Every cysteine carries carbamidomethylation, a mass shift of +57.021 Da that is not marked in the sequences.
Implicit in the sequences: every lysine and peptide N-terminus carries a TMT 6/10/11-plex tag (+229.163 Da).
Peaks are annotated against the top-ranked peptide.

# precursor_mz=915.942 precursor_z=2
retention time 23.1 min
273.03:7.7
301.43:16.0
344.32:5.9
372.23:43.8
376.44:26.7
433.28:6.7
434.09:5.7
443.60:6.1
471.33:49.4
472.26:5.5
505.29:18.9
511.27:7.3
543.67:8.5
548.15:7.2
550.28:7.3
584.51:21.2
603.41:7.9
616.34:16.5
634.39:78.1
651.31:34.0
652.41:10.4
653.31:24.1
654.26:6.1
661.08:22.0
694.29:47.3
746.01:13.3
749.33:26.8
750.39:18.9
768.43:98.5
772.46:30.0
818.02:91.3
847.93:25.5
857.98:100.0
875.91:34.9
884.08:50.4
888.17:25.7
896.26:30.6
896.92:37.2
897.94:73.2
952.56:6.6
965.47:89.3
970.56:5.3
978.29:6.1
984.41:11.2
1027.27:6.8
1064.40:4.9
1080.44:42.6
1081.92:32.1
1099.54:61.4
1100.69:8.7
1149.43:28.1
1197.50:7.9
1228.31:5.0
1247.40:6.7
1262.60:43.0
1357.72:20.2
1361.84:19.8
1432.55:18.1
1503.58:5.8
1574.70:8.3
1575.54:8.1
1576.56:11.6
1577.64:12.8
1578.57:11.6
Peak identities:
y1	376.44
y2	505.29
y3	634.39
y4	749.33
y6	965.47
y7	1080.44
y8	1247.40
b2	372.23
b3	471.33
b4	584.51
b9	1197.50
y3-18	616.34
y8-98	1149.43
y9-98	1262.60
b5-98	653.31
b6-98	768.43
b8-98	984.41
b8-18	1064.40
b9-98	1099.54
b11-98	1357.72
a2	344.32
b3+i	472.26
b5-98+i	654.26
b9-98+i	1100.69
Likeliest peptide: AAVLS[Phospho]DSEDEEK (confident)
Modified residues: phosphorylation on S5
Theoretical neutral mass: 1829.8702 Da
Matched intensity: 46%
Bonds covered: 9 of 11
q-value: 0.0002
Source protein: Protein IWS1 homolog (IWS1, Q96ST2)
Organism: Homo sapiens

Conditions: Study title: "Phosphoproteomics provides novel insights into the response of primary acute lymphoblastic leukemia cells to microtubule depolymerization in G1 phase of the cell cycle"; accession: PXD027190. The sample was sourced from Homo sapiens. Sample conditions: strain: ALL-5 primary acute lymphoblastic leukemia cells; material: cells (G1 phase, elutriated); health: acute lymphoblastic leukemia; medium: Iscove's Modified Dulbecco's Medium with supplements; extract: phosphopeptide enriched (TiO2 and Fe-NTA). The protease here was trypsin. Spectrometer: Orbitrap Fusion Lumos. Fragment masses are of low resolution, good to about 0.5 m/z.